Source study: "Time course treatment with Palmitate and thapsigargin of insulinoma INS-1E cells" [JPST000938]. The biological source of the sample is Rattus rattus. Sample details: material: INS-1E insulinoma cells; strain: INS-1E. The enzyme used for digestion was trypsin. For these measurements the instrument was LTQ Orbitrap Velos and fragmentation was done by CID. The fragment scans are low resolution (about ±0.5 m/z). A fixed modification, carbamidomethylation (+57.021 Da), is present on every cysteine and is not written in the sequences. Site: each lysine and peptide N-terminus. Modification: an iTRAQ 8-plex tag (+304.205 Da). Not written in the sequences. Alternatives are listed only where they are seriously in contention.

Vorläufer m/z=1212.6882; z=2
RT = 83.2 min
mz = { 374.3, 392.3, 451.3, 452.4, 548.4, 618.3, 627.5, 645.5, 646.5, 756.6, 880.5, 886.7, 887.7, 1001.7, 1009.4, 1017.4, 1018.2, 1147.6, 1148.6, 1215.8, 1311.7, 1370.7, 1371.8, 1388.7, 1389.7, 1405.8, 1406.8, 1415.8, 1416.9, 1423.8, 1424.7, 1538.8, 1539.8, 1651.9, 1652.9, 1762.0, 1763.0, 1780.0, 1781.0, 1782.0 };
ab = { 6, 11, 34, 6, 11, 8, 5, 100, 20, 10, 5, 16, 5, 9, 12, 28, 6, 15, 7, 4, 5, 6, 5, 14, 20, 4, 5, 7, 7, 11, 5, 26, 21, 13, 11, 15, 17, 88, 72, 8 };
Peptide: SPPFFESLTLDLQPPK (0.99)
PTMs: only the fixed ones
Formula: C100[13C]14H178N24[15N]2O31
Calculated mass: 2423.3562 Da
Intensity explained: 82%
Cleavages seen: 10 of 15
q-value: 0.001
Source protein: Cytoplasmic aconitate hydratase (Aco1, Q63270)
Precursor neutral mass: 2423.362 Da
Residues whose order the peaks leave open: P2-F5, S7-L8, T9-L10
Fragment matches:
y3 645.5
b13 1780.0
b13 iso1 1781.0
y1 451.3
y15++ 1017.4
b11 1538.8
b11 iso1 1539.8
y3 iso1 646.5
y5 886.7
b13-H2O 1762.0
b12 1651.9
b6 1009.4
b1 392.3
b12 iso1 1652.9
b10 1423.8
y2 548.4
y6 1001.7
y10 1415.8
y10 iso1 1416.9
y1 iso1 452.4
b10 iso1 1424.7
y3-H2O 627.5
b5 880.5
y9-NH3 1311.7
y5 iso1 887.7
b10-NH3 1406.8
b10-H2O 1405.8
y8 1215.8